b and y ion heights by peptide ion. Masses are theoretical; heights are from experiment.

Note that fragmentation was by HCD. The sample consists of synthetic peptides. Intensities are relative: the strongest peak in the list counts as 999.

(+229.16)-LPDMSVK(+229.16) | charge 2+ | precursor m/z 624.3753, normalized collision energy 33
343.2543=999 (b1)
376.2757=220 (y1)
440.3070=10 (b2)
453.2518=60 (y6^2)
475.3441=70 (y2)
555.3340=250 (b3)
562.3762=90 (y3)
686.3745=20 (b4)
693.4167=270 (y4)
773.4065=30 (b5)
808.4436=30 (y5)
872.4749=30 (b6)
905.4964=579 (y6)

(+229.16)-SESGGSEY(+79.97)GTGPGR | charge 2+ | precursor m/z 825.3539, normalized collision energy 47
175.1190=999 (y1)
317.2022=939 (b1)
329.1932=789 (y3)
386.2146=749 (y4)
446.2448=859 (b2)
487.2623=250 (y5)
533.2769=400 (b3)
544.2838=240 (y6)
590.2983=310 (b4)
647.3198=539 (b5)
734.3518=440 (b6)
863.3944=569 (b7)

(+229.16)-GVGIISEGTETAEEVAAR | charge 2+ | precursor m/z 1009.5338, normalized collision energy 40
175.1190=539 (y1)
246.1561=90 (y2)
287.1917=649 (b1)
317.1932=130 (y3)
386.2601=360 (b2)
416.2616=360 (y4)
443.2816=999 (b3)
545.3042=290 (y5)
556.3656=819 (b4)
669.4497=450 (b5)
674.3468=60 (y6)
745.3839=110 (y7)
756.4817=200 (b6)
846.4316=250 (y8)
885.5243=190 (b7)
942.5458=130 (b8)
975.4742=70 (y9)
1043.5934=90 (b9)
1076.5219=50 (y10)
1133.5433=330 (y11)
1172.6360=100 (b10)
1262.5859=90 (y12)
1273.6837=50 (b11)
1344.7208=30 (b12)
1349.6179=300 (y13)
1462.7020=190 (y14)
1473.7634=50 (b13)
1575.7860=50 (y15)
1602.8060=50 (b14)
1632.8075=140 (y16)
1701.8744=10 (b15)
1731.8760=40 (y17)

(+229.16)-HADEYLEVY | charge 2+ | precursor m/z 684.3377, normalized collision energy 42
182.0812=110 (y1)
281.1496=30 (y2)
341.6715=240 (b4^2)
367.2291=230 (b1)
423.2032=70 (b5^2)
438.2662=120 (b2)
553.2932=599 (b3)
682.3358=999 (b4)
845.3991=559 (b5)
958.4832=100 (b6)
1087.5258=40 (b7)

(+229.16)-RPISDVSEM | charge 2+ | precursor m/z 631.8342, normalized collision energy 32
150.0583=120 (y1)
279.1009=20 (y2)
342.2237=20 (b4^2)
366.1329=20 (y3)
386.2713=90 (b1)
399.7372=999 (b5^2)
449.2714=130 (b6^2)
492.7874=280 (b7^2)
557.3087=729 (b8^2)
798.4671=300 (b5)
877.3972=30 (y8)
984.5676=140 (b7)
1113.6101=90 (b8)

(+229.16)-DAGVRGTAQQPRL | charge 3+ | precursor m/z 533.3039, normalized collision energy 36
132.1019=226 (y1)
345.1971=644 (b1)
364.7163=354 (b5^2)
385.2558=290 (y3)
416.2343=129 (b2)
443.7508=161 (b7^2)
473.2557=580 (b3)
479.2694=290 (b8^2)
513.3143=193 (y4)
543.2987=677 (b9^2)
572.3242=419 (b4)
607.3279=935 (b10^2)
627.3573=999 (y12^2)
641.3729=161 (y5)
655.8544=129 (b11^2)
712.4100=354 (y6)
870.4792=419 (y8)

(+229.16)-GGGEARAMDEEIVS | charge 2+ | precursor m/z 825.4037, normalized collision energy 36
205.1183=70 (y2)
287.1917=30 (b1)
344.2131=10 (b2)
401.2346=20 (b3)
414.7299=20 (b7^2)
480.2502=40 (b8^2)
530.2772=160 (b4)
537.7636=699 (b9^2)
601.3143=30 (b5)
602.2849=190 (b10^2)
666.8062=999 (b11^2)
723.3483=549 (b12^2)
772.8824=320 (b13^2)
1074.5200=30 (b9)
1120.5303=60 (y10)
1203.5625=10 (b10)
1332.6051=60 (b11)
1445.6892=10 (b12)

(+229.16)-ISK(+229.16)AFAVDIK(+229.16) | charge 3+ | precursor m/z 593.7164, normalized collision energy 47
343.2543=480 (b1)
376.2757=729 (y1)
394.2757=250 (b3^2)
429.7943=350 (b4^2)
430.2863=340 (b2)
489.3598=999 (y2)
503.3285=430 (b5^2)
538.8470=300 (b6^2)
588.3813=70 (b7^2)
604.3867=330 (y3)
645.8947=360 (b8^2)
703.4551=210 (y4)
718.9475=50 (y9^2)
774.4922=170 (y5)
787.5442=70 (b3)
858.5813=70 (b4)
921.5607=120 (y6)
992.5978=80 (y7)
1005.6497=70 (b5)
1076.6869=30 (b6)

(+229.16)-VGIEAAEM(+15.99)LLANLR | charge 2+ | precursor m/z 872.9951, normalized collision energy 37
175.1190=606 (y1)
288.2030=131 (y2)
329.2386=999 (b1)
386.2601=678 (b2)
402.2459=95 (y3)
473.2831=166 (y4)
499.3441=547 (b3)
586.3671=131 (y5)
628.3867=654 (b4)
699.4238=535 (b5)
770.4610=452 (b6)
846.4866=48 (y7)
899.5035=464 (b7)
975.5292=24 (y8)
1046.5389=131 (b8)
1117.6034=48 (y10)
1159.6230=59 (b9)
1246.6460=36 (y11)
1272.7070=36 (b10)
1343.7443=12 (b11)
1359.7301=12 (y12)
1416.7516=71 (y13)
1457.7871=12 (b12)
1570.8712=12 (b13)

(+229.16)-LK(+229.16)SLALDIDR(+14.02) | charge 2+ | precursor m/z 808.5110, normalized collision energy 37
189.1346=999 (y1)
304.1616=40 (y2)
343.2543=100 (b1)
417.2456=729 (y3)
486.3363=110 (b5^2)
532.2725=40 (y4)
542.8784=50 (b6^2)
600.3918=500 (b7^2)
637.3875=70 (y9^2)
645.3566=30 (y5)
656.9338=60 (b8^2)
700.5121=110 (b2)
714.4473=200 (b9^2)
716.3937=40 (y6)
787.5442=70 (b3)
829.4778=30 (y7)
900.6282=60 (b4)
916.5098=60 (y8)
971.6653=80 (b5)
1084.7494=50 (b6)
1199.7764=310 (b7)
1273.7677=60 (y9)
1312.8605=30 (b8)
1427.8873=190 (b9)